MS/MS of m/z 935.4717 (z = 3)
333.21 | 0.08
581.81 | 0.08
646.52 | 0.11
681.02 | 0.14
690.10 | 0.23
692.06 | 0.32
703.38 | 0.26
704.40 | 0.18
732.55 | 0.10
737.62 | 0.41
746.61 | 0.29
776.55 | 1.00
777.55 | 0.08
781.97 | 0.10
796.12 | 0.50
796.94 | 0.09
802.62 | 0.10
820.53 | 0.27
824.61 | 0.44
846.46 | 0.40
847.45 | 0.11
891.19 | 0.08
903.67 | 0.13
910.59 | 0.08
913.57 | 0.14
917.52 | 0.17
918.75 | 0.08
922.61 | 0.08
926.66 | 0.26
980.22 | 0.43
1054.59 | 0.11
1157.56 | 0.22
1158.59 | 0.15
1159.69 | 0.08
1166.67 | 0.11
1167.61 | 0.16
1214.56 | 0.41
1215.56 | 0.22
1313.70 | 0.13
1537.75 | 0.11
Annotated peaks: 796.12 is b14++, 824.61 is b15++, 980.22 is b18++, 1214.56 is y12, 737.62 is b13-H2O++, 846.46 is y8, 746.61 is b13++, 690.10 is b12++, 1157.56 is y11, 1215.56 is y12 13C, 1158.59 is y11 13C, 913.57 is b17-H2O++, 1313.70 is y13, 646.52 is b11++, 847.45 is y8 13C, 910.59 is b8, 581.81 is b10++, 922.61 is b17++
Call: [+229.1629]-AGSPTAPVHDESLVGPVDPSSGQQSR
How sure: highly likely
Alternatives: -
Modified residues: a TMT 6/10/11-plex tag on the N-terminus
Chemical formula: C115[13C]4H191N34[15N]O43
Mass error: -0.2 ppm
Bonds covered: 9 of 25
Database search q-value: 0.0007
Taxon: Homo sapiens
Order not fixed by the main ion series: A1-V8, H9-D10, P16-V17, P19-R26

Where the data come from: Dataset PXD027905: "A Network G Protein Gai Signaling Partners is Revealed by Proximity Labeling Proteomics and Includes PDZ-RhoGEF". The origin of the sample is Homo sapiens. Digestion enzyme: trypsin. Peptides were fragmented with CID and the spectra were recorded on Orbitrap Fusion. Fragment tolerance: 0.5 m/z.